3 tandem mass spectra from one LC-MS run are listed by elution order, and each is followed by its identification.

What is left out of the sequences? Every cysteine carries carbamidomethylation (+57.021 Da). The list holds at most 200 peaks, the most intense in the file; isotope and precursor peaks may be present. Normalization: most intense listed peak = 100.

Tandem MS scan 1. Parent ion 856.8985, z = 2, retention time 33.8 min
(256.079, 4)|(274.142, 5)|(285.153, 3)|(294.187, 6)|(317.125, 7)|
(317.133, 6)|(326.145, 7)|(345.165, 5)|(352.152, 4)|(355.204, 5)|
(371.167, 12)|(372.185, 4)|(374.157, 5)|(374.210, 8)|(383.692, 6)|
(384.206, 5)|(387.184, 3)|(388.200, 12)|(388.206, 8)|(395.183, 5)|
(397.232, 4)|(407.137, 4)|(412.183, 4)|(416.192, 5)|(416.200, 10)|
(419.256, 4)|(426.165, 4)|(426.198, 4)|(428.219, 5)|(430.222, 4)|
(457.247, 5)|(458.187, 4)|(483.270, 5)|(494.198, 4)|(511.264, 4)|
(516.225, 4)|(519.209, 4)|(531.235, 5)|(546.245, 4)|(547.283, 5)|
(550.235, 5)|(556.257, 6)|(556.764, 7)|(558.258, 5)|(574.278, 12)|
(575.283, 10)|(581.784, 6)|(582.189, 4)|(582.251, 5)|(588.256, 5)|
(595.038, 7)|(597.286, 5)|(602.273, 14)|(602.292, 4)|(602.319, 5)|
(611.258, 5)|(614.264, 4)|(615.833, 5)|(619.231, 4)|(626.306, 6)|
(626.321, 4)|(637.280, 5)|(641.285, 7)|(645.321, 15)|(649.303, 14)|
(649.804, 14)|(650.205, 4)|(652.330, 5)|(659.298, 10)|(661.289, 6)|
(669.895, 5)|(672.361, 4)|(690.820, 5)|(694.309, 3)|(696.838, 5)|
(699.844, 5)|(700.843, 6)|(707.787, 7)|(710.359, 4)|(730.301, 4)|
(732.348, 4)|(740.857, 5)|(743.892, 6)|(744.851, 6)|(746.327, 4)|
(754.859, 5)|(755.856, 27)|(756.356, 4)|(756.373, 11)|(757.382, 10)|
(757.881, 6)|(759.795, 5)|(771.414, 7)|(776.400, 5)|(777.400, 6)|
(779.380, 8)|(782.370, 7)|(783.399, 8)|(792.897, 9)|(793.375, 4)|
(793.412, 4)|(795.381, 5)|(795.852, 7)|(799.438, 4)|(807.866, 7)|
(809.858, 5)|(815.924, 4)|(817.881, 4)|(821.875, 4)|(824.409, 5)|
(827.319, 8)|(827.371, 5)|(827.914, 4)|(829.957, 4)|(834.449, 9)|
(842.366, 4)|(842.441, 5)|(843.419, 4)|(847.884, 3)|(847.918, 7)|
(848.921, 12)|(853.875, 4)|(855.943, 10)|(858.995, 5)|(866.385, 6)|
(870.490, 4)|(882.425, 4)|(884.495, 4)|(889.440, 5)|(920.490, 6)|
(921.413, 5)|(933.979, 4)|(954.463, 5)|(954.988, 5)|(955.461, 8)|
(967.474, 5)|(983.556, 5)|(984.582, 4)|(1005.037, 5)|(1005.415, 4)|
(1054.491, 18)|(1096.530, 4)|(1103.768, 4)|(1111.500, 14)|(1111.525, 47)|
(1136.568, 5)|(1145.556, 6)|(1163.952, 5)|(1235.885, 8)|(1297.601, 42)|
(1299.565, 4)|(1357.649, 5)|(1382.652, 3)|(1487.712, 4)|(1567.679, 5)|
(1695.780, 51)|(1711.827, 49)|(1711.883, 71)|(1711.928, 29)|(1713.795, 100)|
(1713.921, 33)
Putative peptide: AMNVWGSGGAHSTYFK
Posterior probability: 99%
Error: +2.8 ppm; Neutral mass: 1711.782 Da
Fragment matches:
ion	m/z
b3	317.125
int HST	326.145
int STY	352.152
a4	388.200
int TYF	412.183
b4	416.200
y3	457.247
int MNVW	531.235
y11++	556.257
y11++ isotope	556.764
a5	574.278
b5	602.273
b6-H2O	641.285
y5	645.321
y12++	649.303
y12++ isotope	649.804
b6	659.298
b7	746.327
y14++	755.856
y14++ isotope	756.356
y6	782.370
b9-H2O	842.366
parent-H2O++	847.884
y9	967.474
y10	1054.491
y11	1111.525
y12	1297.601

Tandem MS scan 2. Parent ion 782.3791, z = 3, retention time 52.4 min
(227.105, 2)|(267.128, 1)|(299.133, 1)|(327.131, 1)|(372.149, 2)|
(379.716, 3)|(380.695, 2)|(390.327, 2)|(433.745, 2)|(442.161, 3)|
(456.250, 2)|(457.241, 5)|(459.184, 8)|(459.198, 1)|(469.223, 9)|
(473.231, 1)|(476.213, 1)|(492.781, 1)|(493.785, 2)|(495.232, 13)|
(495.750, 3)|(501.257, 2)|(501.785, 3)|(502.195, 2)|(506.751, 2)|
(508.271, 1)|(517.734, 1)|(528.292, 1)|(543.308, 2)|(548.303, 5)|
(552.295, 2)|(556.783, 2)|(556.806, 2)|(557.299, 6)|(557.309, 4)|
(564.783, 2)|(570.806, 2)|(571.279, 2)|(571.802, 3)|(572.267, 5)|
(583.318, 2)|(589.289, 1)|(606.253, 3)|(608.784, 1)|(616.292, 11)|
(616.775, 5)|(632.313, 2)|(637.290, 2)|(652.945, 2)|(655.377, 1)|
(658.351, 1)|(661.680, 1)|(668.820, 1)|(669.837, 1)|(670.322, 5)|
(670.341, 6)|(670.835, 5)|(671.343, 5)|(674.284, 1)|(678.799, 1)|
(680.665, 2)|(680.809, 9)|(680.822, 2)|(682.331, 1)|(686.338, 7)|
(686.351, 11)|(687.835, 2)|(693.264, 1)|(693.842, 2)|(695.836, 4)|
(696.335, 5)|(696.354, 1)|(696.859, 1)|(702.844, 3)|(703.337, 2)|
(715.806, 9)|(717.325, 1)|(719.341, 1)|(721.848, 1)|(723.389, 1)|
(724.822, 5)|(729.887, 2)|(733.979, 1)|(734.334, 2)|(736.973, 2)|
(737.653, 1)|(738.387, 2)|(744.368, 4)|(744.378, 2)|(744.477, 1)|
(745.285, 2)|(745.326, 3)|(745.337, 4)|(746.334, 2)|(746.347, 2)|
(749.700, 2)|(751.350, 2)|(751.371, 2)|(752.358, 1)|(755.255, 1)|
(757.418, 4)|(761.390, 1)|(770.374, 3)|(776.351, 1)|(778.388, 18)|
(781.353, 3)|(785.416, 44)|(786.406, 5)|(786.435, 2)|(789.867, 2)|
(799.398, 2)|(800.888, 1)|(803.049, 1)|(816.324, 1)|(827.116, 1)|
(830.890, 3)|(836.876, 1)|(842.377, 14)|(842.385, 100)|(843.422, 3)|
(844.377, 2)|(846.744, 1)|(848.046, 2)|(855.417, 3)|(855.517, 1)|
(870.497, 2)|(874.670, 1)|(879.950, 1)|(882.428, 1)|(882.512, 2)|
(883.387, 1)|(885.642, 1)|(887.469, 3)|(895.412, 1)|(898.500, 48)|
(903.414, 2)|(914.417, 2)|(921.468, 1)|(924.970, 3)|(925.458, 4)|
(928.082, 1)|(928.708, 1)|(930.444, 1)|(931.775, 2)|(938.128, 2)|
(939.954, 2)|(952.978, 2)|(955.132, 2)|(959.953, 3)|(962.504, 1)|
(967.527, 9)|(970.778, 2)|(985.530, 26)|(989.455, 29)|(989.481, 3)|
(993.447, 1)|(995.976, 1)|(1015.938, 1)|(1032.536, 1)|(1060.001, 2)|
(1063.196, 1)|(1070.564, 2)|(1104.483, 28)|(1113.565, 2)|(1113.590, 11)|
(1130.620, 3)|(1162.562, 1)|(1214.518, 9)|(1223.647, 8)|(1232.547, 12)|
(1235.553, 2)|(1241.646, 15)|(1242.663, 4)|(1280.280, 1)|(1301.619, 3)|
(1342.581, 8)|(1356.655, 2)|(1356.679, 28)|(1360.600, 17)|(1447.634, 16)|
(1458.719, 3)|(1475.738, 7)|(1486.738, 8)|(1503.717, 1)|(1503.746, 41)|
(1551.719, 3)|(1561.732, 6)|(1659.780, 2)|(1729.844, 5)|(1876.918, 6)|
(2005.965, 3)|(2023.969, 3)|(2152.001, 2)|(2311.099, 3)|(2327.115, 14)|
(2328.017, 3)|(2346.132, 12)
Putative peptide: GREITEVLSQQDFPEFFM(ox)R
Posterior probability: 99%
Error: -0.1 ppm; Neutral mass: 2344.115 Da
Fragment matches:
ion	m/z
int QQD	372.149
int LSQQ	457.241
int SQQD	459.184
y3	469.223
y7++	495.232
y4-CH4SO	552.295
b10++	557.299
b5	557.309
y4	616.292
y9++	616.775
a6	658.351
b12-H2O++	669.837
y10++	680.809
b6	686.351
y11-NH3++	715.806
y5	745.337
y5 isotope	746.334
y5 isotope	746.347
a7	757.418
y6-CH4SO	778.388
b7	785.416
y6	842.385
b8	898.500
y7-CH4SO	925.458
b16-NH3++	930.444
b9-H2O	967.527
b9	985.530
y7	989.455
y8	1104.483
b10	1113.590
b11-H2O	1223.647
y9	1232.547
b11	1241.646
y10-H2O	1342.581
b12	1356.679
y10	1360.600
y11	1447.634
b13	1503.746
y13	1659.780
b15	1729.844
b16	1876.918
b17-H2O	2005.965
b17	2023.969

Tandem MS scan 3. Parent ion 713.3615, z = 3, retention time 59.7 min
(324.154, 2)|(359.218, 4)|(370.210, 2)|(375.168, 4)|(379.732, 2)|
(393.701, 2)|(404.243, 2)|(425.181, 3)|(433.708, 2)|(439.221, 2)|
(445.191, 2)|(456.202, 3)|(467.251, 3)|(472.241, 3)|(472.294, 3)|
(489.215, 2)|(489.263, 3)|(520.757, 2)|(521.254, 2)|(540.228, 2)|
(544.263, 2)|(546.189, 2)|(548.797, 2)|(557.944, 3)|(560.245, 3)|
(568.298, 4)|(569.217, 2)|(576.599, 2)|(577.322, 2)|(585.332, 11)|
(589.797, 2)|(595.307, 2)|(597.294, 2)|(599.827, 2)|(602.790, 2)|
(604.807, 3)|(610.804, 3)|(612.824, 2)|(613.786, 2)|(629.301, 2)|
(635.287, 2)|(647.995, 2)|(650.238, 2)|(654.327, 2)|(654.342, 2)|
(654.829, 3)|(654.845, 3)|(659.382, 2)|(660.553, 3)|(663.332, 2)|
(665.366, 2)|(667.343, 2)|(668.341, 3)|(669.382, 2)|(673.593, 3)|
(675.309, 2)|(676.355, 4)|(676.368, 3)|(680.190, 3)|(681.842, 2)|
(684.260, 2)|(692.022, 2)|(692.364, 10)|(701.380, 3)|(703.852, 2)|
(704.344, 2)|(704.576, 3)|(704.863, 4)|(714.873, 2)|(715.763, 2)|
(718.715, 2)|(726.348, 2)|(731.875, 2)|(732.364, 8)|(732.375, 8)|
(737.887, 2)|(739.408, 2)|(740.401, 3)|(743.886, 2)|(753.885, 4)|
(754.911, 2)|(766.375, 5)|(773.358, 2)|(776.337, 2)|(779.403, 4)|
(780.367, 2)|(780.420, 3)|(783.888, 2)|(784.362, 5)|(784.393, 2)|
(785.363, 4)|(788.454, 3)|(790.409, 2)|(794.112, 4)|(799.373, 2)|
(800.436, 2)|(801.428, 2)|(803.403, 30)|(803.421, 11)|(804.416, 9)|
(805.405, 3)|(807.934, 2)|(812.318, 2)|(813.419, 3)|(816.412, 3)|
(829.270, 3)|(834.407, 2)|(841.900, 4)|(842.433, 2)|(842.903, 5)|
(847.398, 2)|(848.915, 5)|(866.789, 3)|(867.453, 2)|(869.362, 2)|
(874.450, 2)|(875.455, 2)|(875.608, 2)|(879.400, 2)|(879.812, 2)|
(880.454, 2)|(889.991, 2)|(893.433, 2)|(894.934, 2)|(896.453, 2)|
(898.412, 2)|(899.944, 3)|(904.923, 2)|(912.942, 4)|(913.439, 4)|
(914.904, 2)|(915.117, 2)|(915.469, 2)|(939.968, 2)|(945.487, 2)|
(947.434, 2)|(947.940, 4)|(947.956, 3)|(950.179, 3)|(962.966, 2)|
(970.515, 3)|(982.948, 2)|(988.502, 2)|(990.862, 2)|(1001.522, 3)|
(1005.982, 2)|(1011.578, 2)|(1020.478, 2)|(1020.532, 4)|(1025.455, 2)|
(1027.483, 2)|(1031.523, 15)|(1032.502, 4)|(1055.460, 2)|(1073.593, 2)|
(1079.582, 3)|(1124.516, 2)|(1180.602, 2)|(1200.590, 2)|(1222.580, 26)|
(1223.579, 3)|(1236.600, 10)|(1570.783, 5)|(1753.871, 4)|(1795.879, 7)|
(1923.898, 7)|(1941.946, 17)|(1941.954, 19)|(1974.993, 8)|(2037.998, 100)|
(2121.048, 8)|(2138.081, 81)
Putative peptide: VPFLDKEFMDIAM(ox)NLNPK
Posterior probability: 90%
Error: +1.8 ppm; Neutral mass: 2137.063 Da
Fragment matches:
ion	m/z
int M(ox)NL	375.168
y7-NH3++	393.701
int M(ox)NLN	489.215
y5-NH3	568.298
y5	585.332
b10-H2O++	602.790
b11++	668.341
b12++	703.852
y6	732.375
y7-CH4SO	739.408
y13++	783.888
y13++ isotope	784.393
y7	803.403
b14++	834.407
b16++	947.956
y16-NH3++	962.966
y9	1031.523
b10	1222.580
b10 isotope	1223.579
y16-H2O	1923.898
y16	1941.946
y17-CH4SO	1974.993

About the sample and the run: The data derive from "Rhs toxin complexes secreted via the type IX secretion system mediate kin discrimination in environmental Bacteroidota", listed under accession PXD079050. The origin of the sample is Chryseobacterium nematophagum. Sample details: material: culture supernatant (secreted proteins); time: overnight culture; extract: TCA precipitation. The protease used was trypsin. Instrument = timsTOF HT.